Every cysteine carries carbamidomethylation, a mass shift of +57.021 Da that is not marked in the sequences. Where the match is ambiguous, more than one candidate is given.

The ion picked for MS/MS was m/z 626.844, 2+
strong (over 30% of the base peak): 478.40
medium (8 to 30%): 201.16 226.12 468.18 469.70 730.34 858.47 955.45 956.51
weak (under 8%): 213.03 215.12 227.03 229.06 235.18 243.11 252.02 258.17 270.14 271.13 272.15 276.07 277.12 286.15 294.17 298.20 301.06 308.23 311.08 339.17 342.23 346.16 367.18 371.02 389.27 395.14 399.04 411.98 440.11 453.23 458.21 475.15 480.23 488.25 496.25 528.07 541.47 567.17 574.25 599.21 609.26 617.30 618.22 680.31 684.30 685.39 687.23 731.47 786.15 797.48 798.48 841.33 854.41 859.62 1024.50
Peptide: (-17.03)-QSVPQLEVLEK
How sure: very high
Runners-up: none
Chemical formula: C56H93N13O19
Calculated mass: 1251.6711 Da
Intensity explained: 54%
Cleavages seen: 7 of 10
Protein: NDP-glycosyltransferase YjiC (yjiC, O34539)
Order not fixed by the main ion series: Q1-V3, E10-K11
Explained peaks: {"y2-H2O": 258.17, "a3": 270.14, "y2": 276.07, "b3": 298.20, "a4": 367.18, "y3": 389.27, "b4": 395.14, "y8-H2O^2 or y8-NH3^2": 469.70, "y8^2": 478.40, "y4": 488.25, "y5-H2O": 599.21, "y5": 617.30, "y6": 730.34, "y6 isotope": 731.47, "y7": 858.47, "y7 isotope": 859.62, "y8": 955.45, "y8 isotope": 956.51}

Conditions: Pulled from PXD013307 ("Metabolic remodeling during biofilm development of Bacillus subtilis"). Taxon: Bacillus subtilis subsp. subtilis NCIB 3610 = ATCC 6051 = DSM 10. The sample: strain: NCIB 3610; material: pellicle biofilm cells; time: 32 h. Enzymatic digestion was performed using trypsin. These are HCD spectra. Fragments were measured at unit resolution, so match them within 0.5 m/z.